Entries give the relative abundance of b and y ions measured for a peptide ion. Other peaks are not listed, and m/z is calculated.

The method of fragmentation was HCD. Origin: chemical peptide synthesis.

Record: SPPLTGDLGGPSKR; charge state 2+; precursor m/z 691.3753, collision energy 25
BEGIN PEAKS
175.119(9) = y1
185.092(45) = b2
282.145(14) = b3
395.229(17) = b4
487.299(3) = y4
494.265(4) = y10^2
496.277(14) = b5
544.320(7) = y5
550.807(2) = y11^2
553.298(3) = b6
599.333(83) = y12^2
601.342(17) = y6
647.859(69) = y13^2
668.325(14) = b7
714.426(27) = y7
781.409(9) = b8
829.453(7) = y8
838.430(3) = b9
886.474(37) = y9
895.452(2) = b10
987.522(42) = y10
1100.606(14) = y11
1197.659(100) = y12
1207.632(5) = b13
END PEAKS

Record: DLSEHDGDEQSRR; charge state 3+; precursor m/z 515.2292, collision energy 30
BEGIN PEAKS
175.119(8) = y1
229.118(16) = b2
273.659(2) = y4^2
316.150(3) = b3
338.180(19) = y5^2
424.204(15) = y7^2
445.193(3) = b4
481.718(19) = y8^2
550.247(33) = y9^2
582.252(3) = b5
614.769(18) = y10^2
658.285(100) = y11^2
847.402(4) = y7
869.327(3) = b8
END PEAKS

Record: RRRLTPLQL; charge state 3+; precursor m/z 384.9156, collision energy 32
BEGIN PEAKS
132.102(51) = y1
390.751(36) = b6^2
447.293(100) = b7^2
511.323(19) = b8^2
END PEAKS

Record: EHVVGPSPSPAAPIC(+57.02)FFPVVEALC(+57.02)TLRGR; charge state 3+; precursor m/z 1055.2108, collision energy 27
BEGIN PEAKS
175.119(27) = y1
267.109(57) = b2
366.177(100) = b3
465.246(50) = b4
473.766(8) = y8^2
522.267(37) = b5
637.356(31) = y11^2
803.405(10) = b8
946.525(12) = y8
1109.554(12) = b21^2
1137.598(14) = y20^2
1229.640(33) = y22^2
1321.683(56) = y24^2
1350.193(89) = y25^2
1399.728(44) = y26^2
1449.262(17) = y27^2
END PEAKS

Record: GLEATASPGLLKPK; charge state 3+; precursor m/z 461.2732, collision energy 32
BEGIN PEAKS
147.113(5) = y1
171.113(70) = b2
186.634(1) = y3^2
243.176(1) = y4^2
244.166(53) = y2
299.718(1) = y5^2
300.155(15) = b3
328.229(2) = y6^2
371.193(3) = b4
372.261(22) = y3
376.755(100) = y7^2
420.271(40) = y8^2
455.790(7) = y9^2
472.240(1) = b5
485.345(16) = y4
506.314(8) = y10^2
541.832(7) = y11^2
543.277(1) = b6
598.429(6) = y5
606.353(3) = y12^2
630.309(1) = b7
655.450(20) = y6
727.362(1) = b8
752.503(57) = y7
784.384(1) = b9
839.535(22) = y8
910.572(11) = y9
1011.620(5) = y10
1082.657(1) = y11
END PEAKS

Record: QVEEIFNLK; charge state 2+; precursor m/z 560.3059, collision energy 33
BEGIN PEAKS
147.113(30) = y1
228.134(18) = b2
260.197(33) = y2
261.158(3) = y4^2
317.700(4) = y5^2
374.240(44) = y3
486.219(5) = b4
521.308(100) = y4
599.304(4) = b5
634.392(59) = y5
746.372(7) = b6
763.435(40) = y6
892.477(78) = y7
991.546(9) = y8
END PEAKS

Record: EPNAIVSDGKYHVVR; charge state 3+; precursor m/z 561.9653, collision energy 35
BEGIN PEAKS
175.119(25) = y1
227.103(2) = b2
255.661(6) = y4^2
274.187(15) = y2
337.193(6) = y5^2
341.146(2) = b3
373.256(22) = y3
401.240(6) = y6^2
412.183(3) = b4
429.751(54) = y7^2
487.264(26) = y8^2
510.315(45) = y4
525.267(1) = b5
530.780(100) = y9^2
580.315(98) = y10^2
636.857(25) = y11^2
672.375(9) = y12^2
673.378(55) = y5
729.397(6) = y13^2
801.473(5) = y6
858.494(19) = y7
973.521(13) = y8
1060.553(32) = y9
1159.622(10) = y10
1272.706(1) = y11
END PEAKS

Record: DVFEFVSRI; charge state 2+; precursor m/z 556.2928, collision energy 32
BEGIN PEAKS
132.102(2) = y1
215.103(39) = b2
288.203(4) = y2
311.190(2) = y5^2
362.171(13) = b3
375.235(22) = y3
449.245(1) = y7^2
474.303(33) = y4
491.214(6) = b4
621.372(100) = y5
638.282(1) = b5
750.414(65) = y6
897.483(79) = y7
980.484(2) = b8
END PEAKS

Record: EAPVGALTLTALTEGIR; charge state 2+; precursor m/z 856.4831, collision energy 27
BEGIN PEAKS
175.119(3) = y1
201.087(4) = b2
288.203(1) = y2
298.140(6) = b3
345.224(5) = y3
397.208(4) = b4
454.230(4) = b5
474.267(4) = y4
525.267(14) = b6
575.315(12) = y5
638.351(12) = b7
658.383(1) = y13^2
688.399(13) = y6
739.398(5) = b8
756.443(100) = y15^2
759.436(21) = y7
791.962(3) = y16^2
852.483(5) = b9
860.484(40) = y8
953.530(2) = b10
973.568(28) = y9
1024.567(1) = b11
1074.615(55) = y10
1137.651(1) = b12
1187.699(34) = y11
1258.737(13) = y12
1315.758(39) = y13
1414.826(6) = y14
1511.879(3) = y15
END PEAKS

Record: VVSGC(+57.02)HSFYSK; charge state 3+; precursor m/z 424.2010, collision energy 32
BEGIN PEAKS
147.113(82) = y1
199.108(13) = y3^2
199.144(20) = b2
234.145(53) = y2
384.687(15) = y6^2
397.208(15) = y3
464.703(13) = y7^2
493.213(19) = y8^2
536.729(100) = y9^2
544.277(15) = y4
586.264(14) = y10^2
631.309(30) = y5
768.367(27) = y6
END PEAKS

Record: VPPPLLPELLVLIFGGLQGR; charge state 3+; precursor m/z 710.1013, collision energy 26
BEGIN PEAKS
175.119(1) = y1
197.128(6) = b2
232.140(11) = y2
294.181(1) = b3
360.199(9) = y3
367.701(7) = y7^2
424.243(7) = y8^2
473.283(7) = y4
480.785(3) = y9^2
530.305(33) = y5
587.326(97) = y6
617.402(5) = b6
734.394(100) = y7
756.451(1) = y14^2
843.497(5) = b8
847.478(43) = y8
956.582(18) = b9
960.562(22) = y9
966.588(7) = y18^2
1059.631(5) = y10
1069.666(32) = b10
1168.734(34) = b11
1281.818(25) = b12
1394.902(4) = b13
END PEAKS

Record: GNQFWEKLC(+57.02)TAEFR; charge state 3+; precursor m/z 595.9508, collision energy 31
BEGIN PEAKS
172.072(35) = b2
175.119(9) = y1
300.130(30) = b3
322.187(37) = y2
392.176(5) = y6^2
447.199(10) = b4
451.230(16) = y3
512.766(49) = y8^2
522.267(32) = y4
577.287(47) = y9^2
623.315(57) = y5
633.278(5) = b5
670.327(100) = y10^2
743.861(81) = y11^2
762.321(2) = b6
783.345(81) = y6
807.890(12) = y12^2
896.429(57) = y7
1024.524(22) = y8
1153.567(16) = y9
END PEAKS